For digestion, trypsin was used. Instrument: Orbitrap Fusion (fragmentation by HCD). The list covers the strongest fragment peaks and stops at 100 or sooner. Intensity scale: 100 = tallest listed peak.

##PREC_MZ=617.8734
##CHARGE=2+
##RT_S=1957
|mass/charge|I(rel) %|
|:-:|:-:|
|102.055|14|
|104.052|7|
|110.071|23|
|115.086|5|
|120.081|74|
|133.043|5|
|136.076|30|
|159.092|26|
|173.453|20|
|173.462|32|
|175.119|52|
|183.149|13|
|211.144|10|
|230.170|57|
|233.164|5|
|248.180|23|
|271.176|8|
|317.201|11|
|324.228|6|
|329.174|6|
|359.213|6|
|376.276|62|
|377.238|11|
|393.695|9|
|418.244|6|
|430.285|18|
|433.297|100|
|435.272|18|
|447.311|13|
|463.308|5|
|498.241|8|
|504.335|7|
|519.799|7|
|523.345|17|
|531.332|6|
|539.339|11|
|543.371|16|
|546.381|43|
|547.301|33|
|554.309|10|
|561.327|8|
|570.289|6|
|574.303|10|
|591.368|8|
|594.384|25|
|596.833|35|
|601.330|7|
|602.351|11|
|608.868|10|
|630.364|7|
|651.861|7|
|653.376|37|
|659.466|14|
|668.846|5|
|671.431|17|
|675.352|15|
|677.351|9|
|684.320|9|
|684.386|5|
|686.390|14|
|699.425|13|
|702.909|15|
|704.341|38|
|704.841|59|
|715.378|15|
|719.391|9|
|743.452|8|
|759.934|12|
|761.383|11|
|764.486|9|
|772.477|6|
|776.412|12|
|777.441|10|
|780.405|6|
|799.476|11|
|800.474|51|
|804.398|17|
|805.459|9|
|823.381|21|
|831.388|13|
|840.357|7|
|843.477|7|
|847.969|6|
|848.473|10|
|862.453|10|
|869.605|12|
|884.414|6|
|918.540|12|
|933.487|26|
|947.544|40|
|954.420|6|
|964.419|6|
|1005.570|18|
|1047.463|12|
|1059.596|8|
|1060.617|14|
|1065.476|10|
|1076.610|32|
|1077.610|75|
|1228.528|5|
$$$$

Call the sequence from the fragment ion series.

The 2+ precursor at m/z 617.8734 corresponds to a neutral mass of 1233.732 Da.

Reading the y ions from the C-terminus, with water plus a proton (19.018) as the start:
y1 175.119: +156.101 = R
y3 435.272: +260.153 = a gap, perhaps F + L/I
y 805.459: +370.187 = an unresolved gap
y 918.540: +113.081 = L/I
Going from the last y ion to the whole peptide (MH+): 316.20 = S with the terminal +229.16

b ions in order from the N-terminus, measured from a proton (1.007):
b1 317.201: +316.194 = S with the terminal +229.16
b2 430.285: +113.084 = L/I
b3 543.371: +113.086 = L/I
b4 671.431: +128.060 = Q
b5 800.474: +129.043 = E
b6 947.544: +147.070 = F
b7 1060.617: +113.073 = L/I
Whole peptide (MH+, less water) minus the last b ion: 156.11 = R

Spectrum assigned to [TMT6plex]-SILQEFIR (calc. 1233.728 Da). The ladders do not distinguish L from I.

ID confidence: very high
Interpreted peaks: 102.055 = E immonium | 120.081 = F immonium | 175.119 = y1 | 230.170 = whole tag | 271.176 = y2-17 | 317.201 = b1 | 418.244 = y3-17 | 430.285 = b2 | 435.272 = y3 | 543.371 = b3 | 608.868 = p-18^2+ | 671.431 = b4 | 675.352 = y5-17 | 772.477 = a5 | 800.474 = b5 | 805.459 = y6 | 918.540 = y7 | 947.544 = b6 | 1060.617 = b7